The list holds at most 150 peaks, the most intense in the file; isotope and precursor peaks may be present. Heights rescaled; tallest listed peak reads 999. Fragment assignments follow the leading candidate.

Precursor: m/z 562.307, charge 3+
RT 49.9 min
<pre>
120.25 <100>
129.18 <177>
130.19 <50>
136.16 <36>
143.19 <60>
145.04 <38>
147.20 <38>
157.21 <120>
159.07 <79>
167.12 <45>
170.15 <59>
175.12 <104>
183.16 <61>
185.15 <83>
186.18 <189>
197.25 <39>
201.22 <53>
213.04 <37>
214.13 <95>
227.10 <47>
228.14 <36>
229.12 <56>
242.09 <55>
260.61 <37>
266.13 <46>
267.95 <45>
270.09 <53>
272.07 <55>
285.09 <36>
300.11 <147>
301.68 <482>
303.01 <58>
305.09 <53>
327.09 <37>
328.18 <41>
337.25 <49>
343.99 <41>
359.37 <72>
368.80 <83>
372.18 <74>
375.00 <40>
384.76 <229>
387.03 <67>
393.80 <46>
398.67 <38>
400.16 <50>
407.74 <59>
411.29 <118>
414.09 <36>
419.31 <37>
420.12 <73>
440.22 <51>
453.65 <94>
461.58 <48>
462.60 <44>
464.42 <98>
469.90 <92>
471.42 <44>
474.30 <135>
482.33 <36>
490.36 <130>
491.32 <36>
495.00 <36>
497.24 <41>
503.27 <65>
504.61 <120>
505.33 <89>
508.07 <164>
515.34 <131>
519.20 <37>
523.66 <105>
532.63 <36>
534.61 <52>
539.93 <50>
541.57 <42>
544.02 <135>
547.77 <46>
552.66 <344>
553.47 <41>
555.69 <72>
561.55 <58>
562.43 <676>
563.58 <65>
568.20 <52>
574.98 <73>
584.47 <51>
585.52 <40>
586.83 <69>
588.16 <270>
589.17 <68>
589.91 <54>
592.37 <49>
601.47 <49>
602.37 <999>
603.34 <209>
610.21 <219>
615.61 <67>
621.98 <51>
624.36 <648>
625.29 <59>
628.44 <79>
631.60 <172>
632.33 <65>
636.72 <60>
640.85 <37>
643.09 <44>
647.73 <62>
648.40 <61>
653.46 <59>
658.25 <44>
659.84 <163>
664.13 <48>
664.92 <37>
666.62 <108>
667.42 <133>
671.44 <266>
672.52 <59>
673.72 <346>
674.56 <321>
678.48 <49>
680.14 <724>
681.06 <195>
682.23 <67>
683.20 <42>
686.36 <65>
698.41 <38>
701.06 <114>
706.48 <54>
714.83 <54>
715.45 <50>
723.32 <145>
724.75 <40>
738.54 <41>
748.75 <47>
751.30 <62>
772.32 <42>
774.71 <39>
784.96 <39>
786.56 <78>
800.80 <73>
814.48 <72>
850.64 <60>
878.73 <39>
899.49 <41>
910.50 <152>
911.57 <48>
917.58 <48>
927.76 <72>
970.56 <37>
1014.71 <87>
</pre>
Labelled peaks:
m/z 129.18: a1 or y1-H2O
m/z 147.20: y1
m/z 157.21: b1
m/z 301.68: y5++
m/z 384.76: b7++ or y7-H2O++
m/z 505.33: y4
m/z 508.07: y9++
m/z 602.37: y5
m/z 603.34: y5 iso1
m/z 671.44: b6
m/z 701.06: y13++
m/z 715.45: y6
m/z 917.58: y8
m/z 970.56: b9
m/z 1014.71: y9
Peptide call: [Carbamyl]-LKGETVPMAIPSDRK
Match probability: 85%
Other contenders: none in contention
Mods: carbamylation on the N-terminus; Formula: C72H125N21O23S; Calculated monoisotopic mass: 1683.8978 Da; Backbone bonds with an ion: 8 of 14; Source protein: Septum site-determining protein MinD (minD, A0A1S1P9K6); Position in protein: 245-259; Observed mass: 1683.899 Da; Order taken from the database: G3-V6, M8-A9, S12-R14

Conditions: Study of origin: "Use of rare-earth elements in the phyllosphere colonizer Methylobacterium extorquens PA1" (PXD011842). Source species: Methylorubrum extorquens PA1. Experimental condition: strain: PA1; material: bacterial cells. Protease: trypsin. MS2 spectra: HCD, acquired on Orbitrap Fusion. Low-resolution MS/MS; allow 0.5 m/z on fragment masses.